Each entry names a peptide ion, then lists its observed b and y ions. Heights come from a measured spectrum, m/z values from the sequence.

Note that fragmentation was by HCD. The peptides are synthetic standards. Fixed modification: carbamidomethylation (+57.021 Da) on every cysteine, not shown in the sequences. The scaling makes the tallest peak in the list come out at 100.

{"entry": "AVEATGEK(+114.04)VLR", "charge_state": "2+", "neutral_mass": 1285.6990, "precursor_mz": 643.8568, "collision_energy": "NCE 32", "mass": [171.113, 175.119, 288.203, 300.155, 371.193, 379.730, 387.271, 408.240, 458.764, 472.240, 494.283, 558.804, 608.338, 629.409, 658.304, 758.452, 815.473, 900.442, 916.521, 987.558, 1112.595, 1116.601], "y": [65, 20, 15, 37, 10, 2, 13, 8, 24, 4, 10, 15, 4, 23, 1, 16, 96, 2, 100, 82, 2, 87], "label": ["b2", "y1", "y2", "b3", "b4", "y5^2", "y3", "y6^2", "y7^2", "b5", "y8^2", "y9^2", "y10^2", "y4", "b7", "y5", "y6", "b8", "y7", "y8", "b10", "y9"]}

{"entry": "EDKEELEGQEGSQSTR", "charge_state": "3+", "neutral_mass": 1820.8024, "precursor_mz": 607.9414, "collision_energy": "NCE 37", "mass": [175.119, 245.077, 246.132, 276.167, 363.199, 373.172, 491.257, 502.214, 578.289, 631.257, 635.311, 744.341, 764.353, 873.384, 892.412, 930.405, 949.433, 1058.464, 1078.476], "y": [12, 1, 1, 9, 28, 5, 19, 8, 22, 11, 100, 7, 59, 4, 4, 2, 12, 1, 2], "label": ["y1", "b2", "y4^2", "y2", "y3", "b3", "y4", "b4", "y5", "b5", "y6", "b6", "y7", "b7", "y8", "b8", "y9", "b9", "y10"]}

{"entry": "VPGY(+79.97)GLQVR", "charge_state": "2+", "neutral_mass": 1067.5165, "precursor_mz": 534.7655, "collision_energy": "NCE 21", "mass": [175.119, 197.128, 436.705, 485.231, 497.180, 572.352, 872.403, 894.412, 969.455], "y": [1, 4, 5, 100, 2, 2, 10, 1, 3], "label": ["y1", "b2", "y7^2", "y8^2", "b4", "y5", "y7", "b8", "y8"]}

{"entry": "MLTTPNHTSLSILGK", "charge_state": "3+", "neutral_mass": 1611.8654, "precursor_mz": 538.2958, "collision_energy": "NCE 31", "mass": [147.113, 204.134, 245.132, 317.218, 346.180, 430.302, 478.282, 517.334, 535.304, 583.830, 630.419, 634.354, 684.878, 717.451, 741.420, 818.498, 955.557, 1069.600, 1166.653], "y": [9, 30, 25, 19, 5, 4, 11, 6, 9, 100, 4, 28, 35, 17, 22, 18, 13, 5, 18], "label": ["y1", "y2", "b2", "y3", "b3", "y4", "y9^2", "y5", "y10^2", "y11^2", "y6", "y12^2", "y13^2", "y7", "y14^2", "y8", "y9", "y10", "y11"]}

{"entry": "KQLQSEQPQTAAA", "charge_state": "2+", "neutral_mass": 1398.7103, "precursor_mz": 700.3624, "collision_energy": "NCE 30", "mass": [161.092, 232.129, 257.161, 333.177, 370.245, 421.722, 461.235, 470.248, 498.303, 534.278, 558.288, 584.801, 620.320, 655.839, 714.378, 842.437, 939.489, 1067.548, 1168.596, 1239.633], "y": [19, 5, 4, 10, 9, 2, 2, 7, 13, 12, 43, 37, 15, 10, 19, 100, 5, 22, 11, 7], "label": ["y2", "y3", "b2", "y4", "b3", "b7^2", "y5", "b8^2", "b4", "b9^2", "y6", "b10^2", "b11^2", "b12^2", "b6", "b7", "b8", "b9", "b10", "b11"]}

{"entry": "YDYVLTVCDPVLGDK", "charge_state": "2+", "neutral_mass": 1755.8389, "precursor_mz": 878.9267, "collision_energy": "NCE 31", "mass": [147.113, 262.140, 279.098, 319.161, 432.245, 442.161, 531.314, 541.229, 628.366, 654.313, 743.393, 755.361, 903.424, 1002.492, 1103.540, 1216.624, 1315.693], "y": [4, 3, 51, 19, 27, 78, 2, 17, 100, 4, 15, 1, 47, 34, 75, 57, 9], "label": ["y1", "y2", "b2", "y3", "y4", "b3", "y5", "b4", "y6", "b5", "y7", "b6", "y8", "y9", "y10", "y11", "y12"]}

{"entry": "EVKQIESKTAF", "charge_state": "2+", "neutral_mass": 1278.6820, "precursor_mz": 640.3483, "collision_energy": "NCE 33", "mass": [166.086, 229.118, 237.123, 338.171, 357.213, 466.266, 471.766, 485.272, 522.290, 526.293, 553.298, 557.809, 575.827, 598.356, 682.341, 727.398, 795.425, 814.430, 923.483, 942.525, 1051.578], "y": [92, 8, 56, 19, 37, 40, 7, 100, 76, 74, 74, 45, 9, 63, 63, 43, 63, 26, 38, 37, 24], "label": ["y1", "b2", "y2", "y3", "b3", "y4", "b8^2", "b4", "b9^2", "y9^2", "y5", "b10^2", "y10^2", "b5", "y6", "b6", "y7", "b7", "y8", "b8", "y9"]}

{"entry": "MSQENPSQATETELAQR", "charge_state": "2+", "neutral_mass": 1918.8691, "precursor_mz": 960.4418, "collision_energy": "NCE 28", "mass": [175.119, 303.178, 347.138, 374.215, 476.181, 487.299, 590.224, 616.341, 665.833, 717.389, 722.855, 774.309, 846.432, 851.406, 902.367, 947.479, 973.404, 1018.516, 1146.575, 1233.607, 1330.660, 1444.703], "y": [4, 9, 10, 18, 16, 8, 29, 9, 19, 15, 5, 4, 14, 4, 8, 33, 11, 41, 10, 11, 100, 18], "label": ["y1", "y2", "b3", "y3", "b4", "y4", "b5", "y5", "y12^2", "y6", "y13^2", "b7", "y7", "y15^2", "b8", "y8", "b9", "y9", "y10", "y11", "y12", "y13"]}

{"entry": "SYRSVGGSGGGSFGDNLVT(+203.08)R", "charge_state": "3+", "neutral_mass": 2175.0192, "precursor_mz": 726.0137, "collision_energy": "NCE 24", "mass": [175.119, 479.246, 483.225, 526.741, 578.314, 593.304, 600.276, 628.786, 686.300, 743.321, 799.863, 805.441, 849.398, 851.401, 908.422, 965.444, 977.490, 1052.476, 1124.558, 1371.592], "y": [15, 62, 31, 85, 62, 31, 69, 15, 23, 31, 85, 15, 46, 15, 15, 31, 100, 77, 15, 31], "label": ["y1", "y2", "b11^2", "b12^2", "y3", "b5", "b13^2", "b14^2", "b15^2", "b16^2", "b17^2", "y5", "b18^2", "b9", "b10", "b11", "y7", "b12", "y8", "b15"]}

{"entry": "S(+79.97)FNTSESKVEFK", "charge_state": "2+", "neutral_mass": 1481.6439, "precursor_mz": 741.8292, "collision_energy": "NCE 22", "mass": [147.113, 294.181, 423.224, 429.117, 522.292, 530.165, 584.796, 658.330, 737.419, 866.462, 953.494, 1054.542, 1060.435, 1189.477, 1336.546], "y": [21, 100, 24, 12, 17, 14, 98, 64, 31, 20, 48, 46, 24, 56, 17], "label": ["y1", "y2", "y3", "b3", "y4", "b4", "y10^2", "y11^2", "y6", "y7", "y8", "y9", "b9", "b10", "b11"]}

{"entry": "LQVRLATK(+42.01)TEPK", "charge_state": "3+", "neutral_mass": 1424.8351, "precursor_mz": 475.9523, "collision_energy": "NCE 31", "mass": [147.113, 242.150, 244.166, 249.163, 305.705, 322.684, 341.218, 373.208, 474.256, 497.319, 543.319, 592.854, 610.404, 644.361, 656.883, 681.441, 745.409, 782.488, 816.446, 929.530], "y": [7, 16, 79, 3, 1, 1, 1, 4, 9, 4, 9, 100, 2, 7, 77, 5, 8, 3, 3, 2], "label": ["y1", "b2", "y2", "b4^2", "b5^2", "y5^2", "b3", "y3", "y4", "b4", "y9^2", "y10^2", "b5", "y5", "y11^2", "b6", "y6", "b7", "y7", "y8"]}

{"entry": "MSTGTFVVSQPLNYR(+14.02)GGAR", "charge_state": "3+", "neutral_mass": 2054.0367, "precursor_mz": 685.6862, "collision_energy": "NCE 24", "mass": [219.080, 320.127, 377.149, 478.197, 509.283, 573.312, 616.828, 625.265, 666.363, 715.897, 724.333, 789.431, 823.402, 839.955, 868.466, 905.451, 918.989, 962.505], "y": [12, 2, 2, 7, 17, 18, 62, 5, 100, 92, 5, 91, 3, 34, 56, 6, 67, 49], "label": ["b2", "b3", "b4", "b5", "y9^2", "y10^2", "y11^2", "b6", "y12^2", "y13^2", "b7", "y14^2", "b8", "y15^2", "y16^2", "b17^2", "y17^2", "y18^2"]}

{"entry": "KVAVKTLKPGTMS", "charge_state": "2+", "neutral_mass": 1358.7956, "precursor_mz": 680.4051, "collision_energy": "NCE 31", "mass": [106.050, 228.171, 237.090, 299.208, 398.276, 481.771, 483.329, 492.212, 526.371, 562.364, 566.823, 616.358, 620.307, 627.884, 733.391, 740.503, 834.439, 868.598, 962.534, 1061.602, 1132.639, 1231.708], "y": [3, 19, 10, 28, 43, 21, 7, 100, 32, 12, 58, 44, 36, 69, 24, 32, 64, 28, 76, 28, 43, 10], "label": ["y1", "b2", "y2", "b3", "b4", "y9^2", "b9^2", "y5", "b5", "b11^2", "y11^2", "y12^2", "y6", "b12^2", "y7", "b7", "y8", "b8", "y9", "y10", "y11", "y12"]}